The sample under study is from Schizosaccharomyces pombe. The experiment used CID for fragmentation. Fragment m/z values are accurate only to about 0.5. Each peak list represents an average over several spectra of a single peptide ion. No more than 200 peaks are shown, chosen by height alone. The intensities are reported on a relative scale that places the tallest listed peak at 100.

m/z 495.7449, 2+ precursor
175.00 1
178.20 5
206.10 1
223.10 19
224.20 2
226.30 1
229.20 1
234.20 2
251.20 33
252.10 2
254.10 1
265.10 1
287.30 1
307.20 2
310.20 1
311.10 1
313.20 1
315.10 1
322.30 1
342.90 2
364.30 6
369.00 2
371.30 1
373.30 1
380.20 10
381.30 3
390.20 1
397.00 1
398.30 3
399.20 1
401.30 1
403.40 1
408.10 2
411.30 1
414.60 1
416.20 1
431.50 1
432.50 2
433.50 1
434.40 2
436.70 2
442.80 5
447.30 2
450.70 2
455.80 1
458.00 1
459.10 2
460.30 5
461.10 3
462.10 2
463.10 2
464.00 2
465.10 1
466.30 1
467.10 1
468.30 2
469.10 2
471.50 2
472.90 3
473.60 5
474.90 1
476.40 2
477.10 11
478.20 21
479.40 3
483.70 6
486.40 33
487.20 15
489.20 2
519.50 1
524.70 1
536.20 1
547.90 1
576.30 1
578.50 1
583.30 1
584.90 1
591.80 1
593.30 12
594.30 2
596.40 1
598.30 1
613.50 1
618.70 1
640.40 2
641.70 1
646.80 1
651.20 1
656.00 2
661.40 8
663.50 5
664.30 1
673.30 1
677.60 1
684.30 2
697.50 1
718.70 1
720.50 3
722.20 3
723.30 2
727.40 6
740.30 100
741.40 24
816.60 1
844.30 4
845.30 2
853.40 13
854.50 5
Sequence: HIFGQTC[+57.0215]K, very high, 99%
Modified residues: carbamidomethylation on C7 | Calculated mass: 989.4753 Da | Intensity explained: 56% | Bond coverage: 5 of 7 | From protein: Coronin-like protein crn1 (crn1, O13923) | Position in protein: 13-20 | Order not shown by the fragments: G4-T6
Fragment annotation:
- y5, 593.30
- y6, 740.30
- y7, 853.40
- b2, 251.20
- b3, 398.30
- b6, 684.30
- b7, 844.30
- b3-H2O, 380.20
- a2, 223.10
- precursor-H2O²⁺, 486.40
- b3-H2O iso1, 381.30
- y5 iso1, 594.30
- y6 iso1, 741.40
- b7 iso1, 845.30
- y7 iso1, 854.50